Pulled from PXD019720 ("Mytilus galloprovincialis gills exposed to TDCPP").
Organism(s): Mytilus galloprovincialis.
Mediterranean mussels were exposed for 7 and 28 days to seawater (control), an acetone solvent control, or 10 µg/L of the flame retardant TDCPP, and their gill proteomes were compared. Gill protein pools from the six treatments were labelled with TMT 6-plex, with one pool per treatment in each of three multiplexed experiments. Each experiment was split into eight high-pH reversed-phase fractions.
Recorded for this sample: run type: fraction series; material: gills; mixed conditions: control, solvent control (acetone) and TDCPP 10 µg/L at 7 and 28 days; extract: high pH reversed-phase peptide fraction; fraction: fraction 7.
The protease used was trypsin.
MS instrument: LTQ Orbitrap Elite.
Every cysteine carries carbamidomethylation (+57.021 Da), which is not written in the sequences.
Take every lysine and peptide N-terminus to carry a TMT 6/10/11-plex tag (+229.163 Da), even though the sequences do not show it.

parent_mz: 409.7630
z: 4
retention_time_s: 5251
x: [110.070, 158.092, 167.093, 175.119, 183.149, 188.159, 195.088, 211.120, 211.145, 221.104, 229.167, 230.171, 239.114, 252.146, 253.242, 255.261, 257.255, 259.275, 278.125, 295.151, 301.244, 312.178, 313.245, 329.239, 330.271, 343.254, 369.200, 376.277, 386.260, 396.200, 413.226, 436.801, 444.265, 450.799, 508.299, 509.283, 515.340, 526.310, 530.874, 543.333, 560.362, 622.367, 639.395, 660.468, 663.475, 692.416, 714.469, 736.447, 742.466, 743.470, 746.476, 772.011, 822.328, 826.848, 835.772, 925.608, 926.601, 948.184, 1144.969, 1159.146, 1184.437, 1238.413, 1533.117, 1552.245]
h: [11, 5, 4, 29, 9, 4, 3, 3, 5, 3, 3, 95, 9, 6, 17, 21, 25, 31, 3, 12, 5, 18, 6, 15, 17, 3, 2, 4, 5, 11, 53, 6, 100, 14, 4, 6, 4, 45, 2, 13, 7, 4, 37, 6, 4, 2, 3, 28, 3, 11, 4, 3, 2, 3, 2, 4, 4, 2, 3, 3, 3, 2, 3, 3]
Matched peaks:
- 175.119: y1
- 312.178: y2
- 413.226: y3
- 526.310: y4
- 639.395: y5
- 736.447: y6
- 329.239: b1
- 444.265: b2
- 543.333: b3
- 450.799: b4++
- 158.092: y1-NH3
- 295.151: y2-NH3
- 396.200: y3-NH3
- 508.299: y4-H2O
- 509.283: y4-NH3
- 622.367: y5-NH3
- 301.244: a1
- 515.340: a3
- 183.149: int(PL-CO)
- 211.120: int(TH-CO)
- 211.145: int(PL)
- 221.104: int(TH-H2O)
- 239.114: int(TH)
- 110.070: Imm-H
- 230.171: cleaved tag
Assignment: VDVKPLITHR (confidence 0.99)
Elemental formula: C69[13C]8H132N18[15N]2O18
Theoretical neutral mass: 1635.0238 Da
Mass error: -0.5 ppm
Intensity explained: 69%
Backbone bonds with an ion: 9 of 9
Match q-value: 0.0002
Measured neutral mass: 1635.023 Da